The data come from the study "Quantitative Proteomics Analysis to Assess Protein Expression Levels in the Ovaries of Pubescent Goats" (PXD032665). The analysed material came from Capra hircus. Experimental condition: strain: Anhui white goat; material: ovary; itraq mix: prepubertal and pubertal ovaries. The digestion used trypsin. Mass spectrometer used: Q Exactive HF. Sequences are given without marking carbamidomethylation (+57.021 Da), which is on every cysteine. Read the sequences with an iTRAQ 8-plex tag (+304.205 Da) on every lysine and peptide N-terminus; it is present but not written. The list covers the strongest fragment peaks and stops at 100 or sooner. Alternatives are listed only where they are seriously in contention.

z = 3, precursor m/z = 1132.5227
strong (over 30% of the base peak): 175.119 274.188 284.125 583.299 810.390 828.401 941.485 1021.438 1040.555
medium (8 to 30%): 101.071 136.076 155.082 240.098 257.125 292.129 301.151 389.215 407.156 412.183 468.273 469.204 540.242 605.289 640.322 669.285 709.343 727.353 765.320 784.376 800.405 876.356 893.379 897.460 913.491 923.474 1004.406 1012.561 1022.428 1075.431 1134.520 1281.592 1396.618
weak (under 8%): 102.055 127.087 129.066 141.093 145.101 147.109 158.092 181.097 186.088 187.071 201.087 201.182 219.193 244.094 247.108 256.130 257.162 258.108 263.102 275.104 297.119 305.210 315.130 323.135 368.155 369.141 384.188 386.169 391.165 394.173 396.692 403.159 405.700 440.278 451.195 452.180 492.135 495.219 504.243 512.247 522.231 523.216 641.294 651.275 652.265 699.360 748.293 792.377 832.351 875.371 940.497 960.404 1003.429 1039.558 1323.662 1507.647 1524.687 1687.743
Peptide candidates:
1. YDGSTIVPGEQGAEYQDFIQQCTDDVR	0.99
Modifications: only the fixed ones
Explained intensity: 83%
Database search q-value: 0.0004
Residues whose order the peaks leave open: P8-E10, Q11-E14
Ions assigned:
* 101.071 = imm Q
* 102.055 = imm E
* 127.087 = internal-PG-CO
* 129.066 = internal-GA
* 136.076 = imm Y
* 155.082 = internal-PG
* 158.092 = y1-NH3+
* 175.119 = y1+
* 186.088 = internal-QG
* 187.071 = internal-GE
* 201.087 = internal-AE
* 240.098 = internal-EQ-H2O
* 244.094 = internal-QD
* 257.125 = internal-QQ
* 257.162 = y2-NH3+
* 258.108 = internal-EQ
* 263.102 = internal-DF
* 274.188 = y2+
* 284.125 = internal-PGE
* 292.129 = internal-YQ
* 297.119 = internal-GEQ-H2O
* 305.210 = cleaved tag
* 315.130 = internal-GEQ
* 386.169 = internal-EQGA
* 389.215 = y3+
* 407.156 = internal-YQD
* 412.183 = internal-PGEQ
* 440.278 = a1+
* 468.273 = b1+
* 469.204 = internal-PGEQG
* 504.243 = y4+
* 540.242 = internal-PGEQGA
* 583.299 = b2+
* 605.289 = y5+
* 640.322 = b3+
* 641.294 = y10++
* 699.360 = a4+
* 709.343 = b4-H2O+
* 727.353 = b4+
* 748.293 = y6-NH3+
* 765.320 = y6+
* 800.405 = a5+
* 810.390 = b5-H2O+
* 828.401 = b5+
* 875.371 = y7-H2O+
* 876.356 = y7-NH3+
* 893.379 = y7+
* 913.491 = a6+
* 923.474 = b6-H2O+
* 941.485 = b6+
* 1003.429 = y8-H2O+
* 1004.406 = y8-NH3+
* 1012.561 = a7+
* 1021.438 = y8+
* 1040.555 = b7+
* 1134.520 = y9+
* 1281.592 = y10+
* 1323.662 = b10+
* 1396.618 = y11+
* 1507.647 = y12-NH3+
* 1524.687 = y12+
* 1687.743 = y13+